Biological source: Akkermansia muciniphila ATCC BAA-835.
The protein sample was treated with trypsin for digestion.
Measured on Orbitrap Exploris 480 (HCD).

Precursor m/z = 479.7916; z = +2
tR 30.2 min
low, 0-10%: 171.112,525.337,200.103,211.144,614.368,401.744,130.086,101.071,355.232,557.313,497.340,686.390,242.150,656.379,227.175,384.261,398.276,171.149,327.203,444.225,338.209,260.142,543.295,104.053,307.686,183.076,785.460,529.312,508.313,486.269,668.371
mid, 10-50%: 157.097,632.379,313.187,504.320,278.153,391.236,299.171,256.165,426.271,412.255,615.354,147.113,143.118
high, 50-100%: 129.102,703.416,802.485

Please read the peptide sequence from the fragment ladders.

The precursor at m/z 479.7916 with charge 2+ has a neutral mass of 957.569 Da.

We read the y series from the C-terminus, starting from water plus a proton (19.018):
y1 147.113: +128.095 = K
y2 278.153: +131.040 = M
y3 391.236: +113.083 = L/I
y4 504.320: +113.084 = L/I
y5 632.379: +128.059 = Q
y6 703.416: +71.037 = A
y7 802.485: +99.069 = V
Beyond the last y ion, up to the whole peptide (MH+): 156.09 = possibly R, or G + V

For the b series, read from the N-terminus and start from a proton (1.007):
b(n) 157.097: +156.090 = possibly R, or G + V
b(n) 256.165: +99.068 = V
b(n) 327.203: +71.038 = A

Partial sequence: [gap 156.090]VAQLLMK. Mass does not tell L from I, so L stands for either.

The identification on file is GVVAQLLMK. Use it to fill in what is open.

156.090 Da is GV, whose residues add up to 156.090.
The whole peptide comes to 957.568 Da, against 957.569 measured.

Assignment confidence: 0.99
Marked peaks:
101.07: Q immonium
104.05: M immonium
129.10: a2
130.09: y1-NH3
143.12: internal VA-CO
147.11: y1
157.10: b2
171.11: internal VA
200.10: internal AQ
227.18: internal LL
242.15: internal QL
256.17: b3
260.14: y2-H2O
278.15: y2
299.17: internal VAQ
313.19: internal AQL
327.20: b4
355.23: internal QLL
391.24: y3
401.74: y7^2+
412.26: internal VAQL
426.27: internal AQLL
504.32: y4
615.35: y5-NH3
632.38: y5
686.39: y6-NH3
703.42: y6
785.46: y7-NH3
802.49: y7